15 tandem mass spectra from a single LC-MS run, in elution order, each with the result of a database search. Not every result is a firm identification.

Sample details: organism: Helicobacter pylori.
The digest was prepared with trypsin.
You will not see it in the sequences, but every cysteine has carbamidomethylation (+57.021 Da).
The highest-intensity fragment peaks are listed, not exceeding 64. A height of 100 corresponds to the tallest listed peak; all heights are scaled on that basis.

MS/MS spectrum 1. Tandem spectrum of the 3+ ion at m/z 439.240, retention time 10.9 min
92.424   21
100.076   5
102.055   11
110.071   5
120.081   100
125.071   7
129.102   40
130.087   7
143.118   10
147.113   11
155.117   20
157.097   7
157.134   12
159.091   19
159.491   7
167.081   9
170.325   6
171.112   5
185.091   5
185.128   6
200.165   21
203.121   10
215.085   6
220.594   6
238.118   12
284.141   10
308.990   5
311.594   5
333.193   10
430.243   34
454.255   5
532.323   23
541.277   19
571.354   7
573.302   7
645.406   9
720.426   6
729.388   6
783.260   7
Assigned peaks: 147.11 -> y1, 333.19 -> y2, 430.24 -> y3, 729.39 -> y6, 185.13 -> b2, 129.10 -> y1-H2O, 130.09 -> y1-NH3, 541.28 -> y4-H2O, 157.13 -> a2, 143.12 -> int(GL-CO), 157.10 -> int(PS-CO), 167.08 -> int(PS-H2O), 171.11 -> int(GL), 185.09 -> int(PS), 284.14 -> int(PW), 573.30 -> int(PSAFGL), 102.06 -> imm(E), 120.08 -> imm(F), 159.09 -> imm(W)
Candidate: LAPSAFGLEPWK
ID confidence: probable, 90%
Molecular formula: C64H94N14O16; Bond coverage: 5 of 11; Protein: NADPH flavin oxidoreductase (frxA, V5SJG5); Taxon: Helicobacter pylori; Order taken from the database: L1-A2, P3-F6, G7-E9

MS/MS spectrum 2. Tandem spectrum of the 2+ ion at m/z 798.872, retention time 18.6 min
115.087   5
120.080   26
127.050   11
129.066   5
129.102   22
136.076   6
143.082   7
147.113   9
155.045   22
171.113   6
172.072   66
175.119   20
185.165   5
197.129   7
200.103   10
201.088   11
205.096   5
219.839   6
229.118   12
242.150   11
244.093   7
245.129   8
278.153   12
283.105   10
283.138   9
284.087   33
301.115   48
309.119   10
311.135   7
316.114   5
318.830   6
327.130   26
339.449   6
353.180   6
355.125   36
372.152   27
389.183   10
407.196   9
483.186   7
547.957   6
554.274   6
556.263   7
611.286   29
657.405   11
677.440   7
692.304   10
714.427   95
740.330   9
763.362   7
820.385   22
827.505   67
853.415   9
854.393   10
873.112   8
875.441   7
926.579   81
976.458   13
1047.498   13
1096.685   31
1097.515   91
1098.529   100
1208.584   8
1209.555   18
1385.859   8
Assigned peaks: 147.11 -> y1, 278.15 -> y2, 407.20 -> y3, 611.29 -> y5, 740.33 -> y6, 853.42 -> y7, 172.07 -> b2, 301.12 -> b3, 372.15 -> b4, 129.10 -> y1-H2O, 389.18 -> y3-H2O, 155.05 -> b2-NH3, 283.11 -> b3-H2O, 284.09 -> b3-NH3, 355.13 -> b4-NH3, 483.19 -> b5-NH3, 120.08 -> imm(F)
Candidate: GNEAQPFLEGFEMK
ID confidence: secure, 99%
Molecular formula: C71H105N17O23S; Bond coverage: 9 of 13; Order taken from the database: G1-N2, Q5-F7, G10-F11

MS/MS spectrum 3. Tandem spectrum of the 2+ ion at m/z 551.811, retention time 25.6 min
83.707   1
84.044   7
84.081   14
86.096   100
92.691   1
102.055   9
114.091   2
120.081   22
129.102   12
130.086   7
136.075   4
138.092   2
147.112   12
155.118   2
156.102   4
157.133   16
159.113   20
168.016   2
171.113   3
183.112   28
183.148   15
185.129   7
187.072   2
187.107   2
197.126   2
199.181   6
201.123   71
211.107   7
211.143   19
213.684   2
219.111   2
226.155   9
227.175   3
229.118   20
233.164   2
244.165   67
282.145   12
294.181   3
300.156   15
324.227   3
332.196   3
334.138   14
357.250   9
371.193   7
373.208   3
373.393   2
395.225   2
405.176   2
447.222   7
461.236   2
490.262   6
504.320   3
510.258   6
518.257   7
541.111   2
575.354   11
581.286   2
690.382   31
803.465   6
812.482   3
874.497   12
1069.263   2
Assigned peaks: 147.11 -> y1, 244.17 -> y2, 357.25 -> y3, 504.32 -> y4, 575.35 -> y5, 690.38 -> y6, 803.47 -> y7, 874.50 -> y8, 229.12 -> b2, 300.16 -> b3, 129.10 -> y1-H2O, 130.09 -> y1-NH3, 226.16 -> y2-H2O, 211.11 -> b2-H2O, 282.15 -> b3-H2O, 395.23 -> b4-H2O, 510.26 -> b5-H2O, 102.06 -> a1, 201.12 -> a2, 157.13 -> int(AL-CO), 171.11 -> int(VA), 183.15 -> int(LP-CO), 185.13 -> int(AL), 187.07 -> int(DA), 211.14 -> int(LP), 219.11 -> int(AF), 332.20 -> int(AFL), 334.14 -> int(DAF), 371.19 -> int(ALDA), 447.22 -> int(LDAF), 84.04 -> imm(E-H2O), 84.08 -> imm(K-NH3), 86.10 -> imm(L/I), 120.08 -> imm(F)
Candidate: EVALDAFLPK
ID confidence: secure, 99%
Molecular formula: C52H83N11O15; Bond coverage: 8 of 9; Order taken from the database: E1-V2

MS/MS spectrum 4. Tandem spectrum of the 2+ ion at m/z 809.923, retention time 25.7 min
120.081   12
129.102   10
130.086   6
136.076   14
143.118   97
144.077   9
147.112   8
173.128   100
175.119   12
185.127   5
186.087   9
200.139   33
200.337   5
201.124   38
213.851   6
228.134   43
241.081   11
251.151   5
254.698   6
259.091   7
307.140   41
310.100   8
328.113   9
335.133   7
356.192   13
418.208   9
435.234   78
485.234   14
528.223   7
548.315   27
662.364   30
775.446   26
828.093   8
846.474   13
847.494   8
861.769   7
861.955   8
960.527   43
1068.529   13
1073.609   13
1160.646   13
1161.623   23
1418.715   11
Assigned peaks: 175.12 -> y1, 435.23 -> y3, 548.32 -> y4, 662.36 -> y5, 775.45 -> y6, 846.47 -> y7, 960.53 -> y8, 1073.61 -> y9, 1160.65 -> y10, 1418.72 -> y12, 201.12 -> b2, 418.21 -> y3-NH3, 528.22 -> b5-H2O, 173.13 -> a2, 185.13 -> int(AL), 186.09 -> int(NA), 200.14 -> int(LN-CO), 228.13 -> int(LN), 241.08 -> int(EE-H2O), 259.09 -> int(EE), 136.08 -> imm(Y)
Candidate: SIEESLNALNIPYR
ID confidence: secure, 99%
Molecular formula: C71H115N19O24; Bond coverage: 10 of 13; Order taken from the database: S1-I2, P12-Y13

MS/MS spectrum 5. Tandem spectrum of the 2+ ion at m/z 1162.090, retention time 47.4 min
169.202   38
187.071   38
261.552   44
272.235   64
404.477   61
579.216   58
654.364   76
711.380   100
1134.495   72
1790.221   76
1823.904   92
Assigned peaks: 654.36 -> y6, 711.38 -> y7, 1823.90 -> y16, 187.07 -> b2
Candidate: GELSINEQSLNQWLGGHEAIK
ID confidence: uncertain, 60%

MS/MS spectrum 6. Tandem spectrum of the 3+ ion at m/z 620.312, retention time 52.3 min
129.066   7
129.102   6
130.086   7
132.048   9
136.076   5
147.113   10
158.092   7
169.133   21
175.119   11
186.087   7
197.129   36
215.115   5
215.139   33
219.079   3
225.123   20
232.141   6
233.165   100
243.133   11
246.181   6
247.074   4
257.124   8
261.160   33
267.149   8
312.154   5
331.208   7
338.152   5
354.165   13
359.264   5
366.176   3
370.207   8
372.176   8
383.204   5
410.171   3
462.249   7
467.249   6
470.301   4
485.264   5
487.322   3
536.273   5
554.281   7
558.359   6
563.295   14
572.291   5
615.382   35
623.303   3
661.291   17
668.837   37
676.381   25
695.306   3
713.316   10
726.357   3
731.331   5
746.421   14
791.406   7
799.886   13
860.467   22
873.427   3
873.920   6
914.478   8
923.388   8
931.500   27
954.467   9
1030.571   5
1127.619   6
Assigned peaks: 175.12 -> y1, 232.14 -> y2, 331.21 -> y3, 462.25 -> y4, 563.30 -> y5, 676.38 -> y6, 791.41 -> y7, 954.47 -> y8, 668.84 -> y11^2+, 726.36 -> y12^2+, 799.89 -> y13^2+, 873.43 -> y14^2+, 261.16 -> b2, 158.09 -> y1-NH3, 215.12 -> y2-NH3, 233.17 -> a2, 383.20 -> int(PER), 410.17 -> int(FFD), 661.29 -> int(PERYD), 136.08 -> imm(Y)
Candidate: LFFDPERYDLTMVGR
ID confidence: secure, 99%
Molecular formula: C85H127N21O24S; Bond coverage: 12 of 14; Protein: Bifunctional DNA-directed RNA polymerase subunit beta-beta' (rpoBC, O25806); Taxon: Helicobacter pylori; Order taken from the database: P5-R7

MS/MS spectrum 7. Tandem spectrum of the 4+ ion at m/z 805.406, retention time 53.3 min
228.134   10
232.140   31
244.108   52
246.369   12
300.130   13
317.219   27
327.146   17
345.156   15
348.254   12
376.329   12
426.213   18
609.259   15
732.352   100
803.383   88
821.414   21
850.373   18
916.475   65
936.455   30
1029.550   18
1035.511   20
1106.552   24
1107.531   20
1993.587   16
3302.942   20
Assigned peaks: 317.22 -> y3, 732.35 -> y7, 803.38 -> y8, 916.48 -> y9, 1029.55 -> y10, 228.13 -> int(IN), 300.13 -> int(QGN)
Candidate: DQQGNNVATLINAHLNNDSGLIIAGNEDGIK
ID confidence: uncertain, 60%

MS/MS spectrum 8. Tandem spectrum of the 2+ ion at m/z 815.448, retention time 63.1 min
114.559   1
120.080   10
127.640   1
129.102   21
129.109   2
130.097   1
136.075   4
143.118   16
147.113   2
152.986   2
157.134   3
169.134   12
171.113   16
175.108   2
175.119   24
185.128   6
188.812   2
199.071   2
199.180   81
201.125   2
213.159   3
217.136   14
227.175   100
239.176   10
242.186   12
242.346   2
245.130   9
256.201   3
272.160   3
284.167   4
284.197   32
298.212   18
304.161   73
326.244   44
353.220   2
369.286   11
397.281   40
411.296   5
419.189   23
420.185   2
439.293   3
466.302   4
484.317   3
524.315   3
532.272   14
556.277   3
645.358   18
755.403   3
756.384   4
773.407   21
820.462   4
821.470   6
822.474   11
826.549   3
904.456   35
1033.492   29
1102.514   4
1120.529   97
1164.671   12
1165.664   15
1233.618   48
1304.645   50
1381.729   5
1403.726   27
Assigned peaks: 175.12 -> y1, 304.16 -> y2, 419.19 -> y3, 532.27 -> y4, 645.36 -> y5, 773.41 -> y6, 904.46 -> y7, 1033.49 -> y8, 1120.53 -> y9, 1233.62 -> y10, 1304.65 -> y11, 1403.73 -> y12, 227.18 -> b2, 326.24 -> b3, 397.28 -> b4, 755.40 -> y6-H2O, 756.38 -> y6-NH3, 1102.51 -> y9-H2O, 199.18 -> a2, 369.29 -> a4, 143.12 -> int(VA-CO), 157.13 -> int(AL-CO), 171.11 -> int(VA), 185.13 -> int(AL), 201.13 -> int(LS), 213.16 -> int(IV), 272.16 -> int(ALS), 284.20 -> int(IVA), 420.19 -> y3 iso1
Candidate: LIVALSEMQLLDER
ID confidence: secure, 99%
Molecular formula: C71H124N18O23S; Bond coverage: 12 of 13; Protein: Histidine--tRNA ligase (hisS, P56455); Taxon: Helicobacter pylori; Order taken from the database: none

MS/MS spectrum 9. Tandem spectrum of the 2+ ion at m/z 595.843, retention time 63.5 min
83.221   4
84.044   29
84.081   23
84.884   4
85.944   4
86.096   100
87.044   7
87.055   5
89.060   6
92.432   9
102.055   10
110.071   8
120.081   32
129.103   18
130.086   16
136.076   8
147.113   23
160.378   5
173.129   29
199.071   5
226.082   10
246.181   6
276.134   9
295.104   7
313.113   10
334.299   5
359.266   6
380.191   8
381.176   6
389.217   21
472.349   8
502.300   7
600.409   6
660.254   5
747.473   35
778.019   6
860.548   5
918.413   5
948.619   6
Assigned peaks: 147.11 -> y1, 246.18 -> y2, 359.27 -> y3, 472.35 -> y4, 600.41 -> y5, 747.47 -> y6, 129.10 -> y1-H2O, 130.09 -> y1-NH3, 226.08 -> b2-H2O, 313.11 -> b3-H2O, 102.06 -> a1, 276.13 -> int(FQ), 389.22 -> int(LFQ), 502.30 -> int(LFQL), 84.04 -> imm(E-H2O), 84.08 -> imm(K-NH3), 86.10 -> imm(L/I), 87.06 -> imm(N), 120.08 -> imm(F)
Candidate: ENSLFQLLVK
ID confidence: secure, 99%
Molecular formula: C55H91N13O16; Bond coverage: 6 of 9; Order taken from the database: E1-L4

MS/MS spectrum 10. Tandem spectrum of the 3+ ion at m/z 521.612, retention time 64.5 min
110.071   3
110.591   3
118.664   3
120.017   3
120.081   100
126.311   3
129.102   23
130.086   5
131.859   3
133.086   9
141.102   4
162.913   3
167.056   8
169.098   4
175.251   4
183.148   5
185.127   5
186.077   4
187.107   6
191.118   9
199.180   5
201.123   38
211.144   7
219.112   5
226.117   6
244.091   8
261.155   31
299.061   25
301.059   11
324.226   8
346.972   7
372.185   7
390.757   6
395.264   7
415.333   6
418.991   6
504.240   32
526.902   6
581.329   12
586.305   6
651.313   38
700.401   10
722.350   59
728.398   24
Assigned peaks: 261.16 -> y2, 504.24 -> y4, 651.31 -> y5, 722.35 -> y6, 169.10 -> b2, 395.26 -> b4, 581.33 -> b6, 728.40 -> b7, 129.10 -> y1-H2O, 130.09 -> y1-NH3, 372.19 -> y3-H2O, 141.10 -> a2, 700.40 -> a7, 183.15 -> int(PL-CO), 185.13 -> int(IA), 191.12 -> int(AF-CO), 211.14 -> int(PL), 219.11 -> int(AF), 244.09 -> int(NE), 324.23 -> int(PLL), 120.08 -> imm(F)
Candidate: APLLGEFIAFNENK
ID confidence: uncertain, 50%
Not ruled out: APILGEFIAFNENK - uncertain, 50%

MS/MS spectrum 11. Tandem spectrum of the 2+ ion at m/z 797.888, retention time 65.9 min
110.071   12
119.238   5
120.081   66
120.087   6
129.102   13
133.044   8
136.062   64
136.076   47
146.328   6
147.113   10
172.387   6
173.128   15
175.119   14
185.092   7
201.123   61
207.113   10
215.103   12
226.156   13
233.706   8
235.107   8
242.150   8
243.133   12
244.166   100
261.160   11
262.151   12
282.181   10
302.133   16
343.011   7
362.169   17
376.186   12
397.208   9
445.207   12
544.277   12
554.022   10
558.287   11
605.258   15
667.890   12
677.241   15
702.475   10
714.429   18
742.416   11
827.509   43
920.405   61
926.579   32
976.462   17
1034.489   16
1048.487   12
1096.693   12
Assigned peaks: 147.11 -> y1, 244.17 -> y2, 605.26 -> y5, 920.41 -> y8, 201.12 -> b2, 129.10 -> y1-H2O, 226.16 -> y2-H2O, 282.18 -> b3-H2O, 397.21 -> b4-H2O, 544.28 -> b5-H2O, 173.13 -> a2, 302.13 -> int(SVD), 362.17 -> int(VDF), 376.19 -> int(DFL), 120.08 -> imm(F)
Candidate: ISVDFLSLDMDDPK
ID confidence: probable, 90%
Molecular formula: C70H111N15O25S; Bond coverage: 5 of 13; Protein: DNA polymerase III subunit alpha (dnaE, P56157); Taxon: Helicobacter pylori; Order taken from the database: I1-S2, V3-L6, S7-D9, M10-D12

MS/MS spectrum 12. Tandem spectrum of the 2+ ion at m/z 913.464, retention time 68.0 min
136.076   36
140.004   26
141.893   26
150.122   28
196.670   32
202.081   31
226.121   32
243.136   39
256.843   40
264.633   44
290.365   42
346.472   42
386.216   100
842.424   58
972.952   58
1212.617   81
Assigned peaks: 842.42 -> y7, 1212.62 -> y10, 202.08 -> b3, 386.22 -> b5
Candidate: GGSIADIIQEGWNVPNR
ID confidence: probable, 90%
Molecular formula: C79H124N24O26; Bond coverage: 4 of 16; Protein: Bifunctional DNA-directed RNA polymerase subunit beta-beta' (rpoBC, O25806); Taxon: Helicobacter pylori; Order taken from the database: G1-S3, I4-A5, D6-I7, I8-E10, G11-R17

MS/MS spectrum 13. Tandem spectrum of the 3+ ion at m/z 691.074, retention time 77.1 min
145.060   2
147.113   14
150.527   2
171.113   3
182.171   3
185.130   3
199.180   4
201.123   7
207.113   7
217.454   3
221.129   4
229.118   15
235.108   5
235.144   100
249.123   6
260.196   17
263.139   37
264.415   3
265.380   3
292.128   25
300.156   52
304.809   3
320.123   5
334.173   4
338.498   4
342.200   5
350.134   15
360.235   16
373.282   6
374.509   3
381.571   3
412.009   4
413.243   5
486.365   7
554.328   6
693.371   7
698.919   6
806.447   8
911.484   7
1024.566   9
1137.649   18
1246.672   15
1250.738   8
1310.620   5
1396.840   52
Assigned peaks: 147.11 -> y1, 260.20 -> y2, 373.28 -> y3, 486.37 -> y4, 1396.84 -> y12, 698.92 -> y12^2+, 263.14 -> b2, 334.17 -> b3, 235.14 -> a2, 201.12 -> int(DL-CO), 207.11 -> int(YA-CO), 229.12 -> int(DL), 235.11 -> int(YA), 300.16 -> int(ADL), 342.20 -> int(DLL), 350.13 -> int(YAD), 413.24 -> int(ADLL), 554.33 -> int(PTLNK)
Candidate: VYADLLPTLNKEDILLIK
ID confidence: probable, 90%
Molecular formula: C97H163N21O28; Bond coverage: 7 of 17; Order taken from the database: V1-Y2, D4-L6, P7-I14

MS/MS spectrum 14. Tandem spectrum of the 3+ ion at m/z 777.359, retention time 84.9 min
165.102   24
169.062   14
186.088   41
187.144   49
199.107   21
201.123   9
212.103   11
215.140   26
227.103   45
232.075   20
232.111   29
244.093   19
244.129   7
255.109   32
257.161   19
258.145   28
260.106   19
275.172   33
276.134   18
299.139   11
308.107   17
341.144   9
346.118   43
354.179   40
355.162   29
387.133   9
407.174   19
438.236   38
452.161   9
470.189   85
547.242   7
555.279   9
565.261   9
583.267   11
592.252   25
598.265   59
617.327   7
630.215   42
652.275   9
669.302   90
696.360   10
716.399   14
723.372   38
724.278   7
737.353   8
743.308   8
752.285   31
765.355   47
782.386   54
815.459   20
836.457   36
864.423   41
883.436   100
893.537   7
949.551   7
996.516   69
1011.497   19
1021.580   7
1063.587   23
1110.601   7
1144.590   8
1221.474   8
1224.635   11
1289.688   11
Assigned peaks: 275.17 -> y2, 438.24 -> y3, 598.27 -> y4, 669.30 -> y5, 782.39 -> y6, 883.44 -> y7, 996.52 -> y8, 1224.64 -> y10, 186.09 -> b2, 346.12 -> b3, 592.25 -> b5, 752.29 -> b6, 1221.47 -> b10, 257.16 -> y2-H2O, 258.15 -> y2-NH3, 652.28 -> y5-NH3, 765.36 -> y6-NH3, 169.06 -> b2-NH3, 187.14 -> int(LT-CO), 199.11 -> int(PE-CO), 215.14 -> int(LT), 227.10 -> int(PE), 232.08 -> int(AC), 232.11 -> int(CV-CO), 244.09 -> int(QD), 260.11 -> int(CV), 308.11 -> int(FC), 355.16 -> int(PEQ), 387.13 -> int(CPE), 407.17 -> int(CVF), 452.16 -> int(CYQ), 470.19 -> int(PEQD), 583.27 -> int(PEQDL), 696.36 -> int(PEQDLL)
Candidate: GQCVFCPEQDLLTLACYQK
ID confidence: uncertain, 50%
Not ruled out: GQCVFCPEQDILTLACYQK - uncertain, 50%

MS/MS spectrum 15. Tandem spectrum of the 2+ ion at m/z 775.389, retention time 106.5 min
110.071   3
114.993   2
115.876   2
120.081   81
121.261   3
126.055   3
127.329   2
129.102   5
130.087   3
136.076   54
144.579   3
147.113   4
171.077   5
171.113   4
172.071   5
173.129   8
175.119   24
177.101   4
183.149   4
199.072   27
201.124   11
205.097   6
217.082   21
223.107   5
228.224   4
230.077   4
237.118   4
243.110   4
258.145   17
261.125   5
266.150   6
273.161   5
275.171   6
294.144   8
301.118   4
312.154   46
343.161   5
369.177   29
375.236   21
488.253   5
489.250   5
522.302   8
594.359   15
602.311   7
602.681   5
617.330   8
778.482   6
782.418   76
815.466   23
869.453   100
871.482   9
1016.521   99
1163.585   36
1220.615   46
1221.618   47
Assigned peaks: 175.12 -> y1, 375.24 -> y3, 522.30 -> y4, 782.42 -> y6, 869.45 -> y7, 1016.52 -> y8, 1163.59 -> y9, 1220.62 -> y10, 217.08 -> b2, 199.07 -> b2-H2O, 312.15 -> b3-H2O, 369.18 -> b4-H2O, 171.11 -> int(LG), 173.13 -> int(SL-CO), 177.10 -> int(GF-CO), 201.12 -> int(SL), 205.10 -> int(GF), 258.15 -> int(SLG), 261.13 -> int(PY), 120.08 -> imm(F), 136.08 -> imm(Y), 1221.62 -> y10 iso1
Candidate: ESLGFFSPYFSLR
ID confidence: secure, 99%
Molecular formula: C75H104N16O20; Bond coverage: 9 of 12; Order taken from the database: E1-S2, P8-Y9, S11-L12
Probably mixed in: APLAQIAINAGYDGGVVVNEVQK/3 at m/z 776.09, with 147.11 -> y1, 275.17 -> y2, 594.36 -> b6, 617.33 -> y5, 778.48 -> b8, 815.47 -> y7